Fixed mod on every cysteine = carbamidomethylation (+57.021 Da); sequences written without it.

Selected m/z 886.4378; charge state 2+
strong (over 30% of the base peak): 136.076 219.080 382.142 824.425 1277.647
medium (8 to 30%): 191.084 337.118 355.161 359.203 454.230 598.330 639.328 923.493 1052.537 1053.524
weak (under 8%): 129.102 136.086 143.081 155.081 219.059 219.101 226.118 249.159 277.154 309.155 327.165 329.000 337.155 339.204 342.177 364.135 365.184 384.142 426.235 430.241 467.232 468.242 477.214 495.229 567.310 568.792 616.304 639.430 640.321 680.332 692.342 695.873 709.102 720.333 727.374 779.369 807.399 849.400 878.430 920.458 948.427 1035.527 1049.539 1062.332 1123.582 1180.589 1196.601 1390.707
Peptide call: SMYLPGAEVPEPAAPSR, almost certain
Mods: none | Chemical formula: C78H122N20O25S | Theoretical neutral mass: 1770.8611 Da | Mass error: -0.0 ppm | Intensity explained: 87% | Protein: Transcription factor SOX-2 (SOX2, P48431) | Position in protein: 275-291 | Taxon: Homo sapiens | Measured neutral mass: 1770.861 Da
Ion assignments: Y immonium at 136.076, int. AA at 143.081, int. PG at 155.081, a2 at 191.084, b2 at 219.080, int. PGA at 226.118, int. YL-CO at 249.159, int. YL at 277.154, int. AAPS at 327.165, int. LPGA at 339.204, y3-NH3 at 342.177, int. PGAE at 355.161, y3 at 359.203, b3-H2O at 364.135, b3 at 382.142, y4 at 430.241, int. PGAEV at 454.230, a4 at 467.232, b4-H2O at 477.214, b4 at 495.229, y6 at 598.330, y13^2+ at 639.328, a7 at 692.342, y14^2+ at 695.873, b7 at 720.333, y7 at 727.374, y8-NH3 at 807.399, y8 at 824.425, y9 at 923.493, y10 at 1052.537, y11 at 1123.582, y12 at 1180.589, y13 at 1277.647

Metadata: This one is from Homo sapiens. Peptides were fragmented with HCD.